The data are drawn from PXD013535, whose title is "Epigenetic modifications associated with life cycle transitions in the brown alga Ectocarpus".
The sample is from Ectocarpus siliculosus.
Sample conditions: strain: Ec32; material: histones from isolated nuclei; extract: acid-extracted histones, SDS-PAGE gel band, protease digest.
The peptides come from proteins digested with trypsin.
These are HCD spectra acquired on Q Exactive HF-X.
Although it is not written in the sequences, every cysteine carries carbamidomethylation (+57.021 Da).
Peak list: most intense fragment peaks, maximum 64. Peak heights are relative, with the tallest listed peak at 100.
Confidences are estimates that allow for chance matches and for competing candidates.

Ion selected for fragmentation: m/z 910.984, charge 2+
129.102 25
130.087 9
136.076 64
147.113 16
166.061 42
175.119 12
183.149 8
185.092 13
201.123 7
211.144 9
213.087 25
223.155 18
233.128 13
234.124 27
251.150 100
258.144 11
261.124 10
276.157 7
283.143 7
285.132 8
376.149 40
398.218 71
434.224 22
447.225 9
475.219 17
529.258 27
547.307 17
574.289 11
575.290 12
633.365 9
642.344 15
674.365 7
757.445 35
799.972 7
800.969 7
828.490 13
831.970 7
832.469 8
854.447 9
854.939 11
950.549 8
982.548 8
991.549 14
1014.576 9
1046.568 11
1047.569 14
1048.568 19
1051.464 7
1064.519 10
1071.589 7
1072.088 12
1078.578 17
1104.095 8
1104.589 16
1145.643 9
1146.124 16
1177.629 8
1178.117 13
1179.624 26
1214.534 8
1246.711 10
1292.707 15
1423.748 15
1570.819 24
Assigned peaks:
* 251.15 = b2+
* 398.22 = b3+
* 136.08 = Imm-Y
* 757.45 = y7+
* 529.26 = b4+
* 1179.62 = y11+
* 129.10 = y1-H2O+
* 1570.82 = y14+
* 434.22 = y4+
* 223.16 = a2+
* 1078.58 = y10+
* 547.31 = y5+
* 147.11 = y1+
* 642.34 = b5+
* 1292.71 = y12+
* 1423.75 = y13+
* 991.55 = y9+
* 258.14 = y2-H2O+
* 1064.52 = b9+
* 211.14 = int. PI
* 130.09 = y1-NH3+
* 854.45 = y15++
* 285.13 = int. HF
* 183.15 = int. PI-CO
* 276.16 = y2+
* 201.12 = int. IS
Candidates:
* IHFMLTSYAPIISAEK: 99%
PTMs: none | Chemical formula: C85H133N19O23S | Explained intensity: 55% | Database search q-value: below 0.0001 | Protein match: Tubulin alpha chain (TUA, D8LPR8) | Residues: 265-280 | Protein's organism: Ectocarpus siliculosus | Measured neutral mass: 1819.953 Da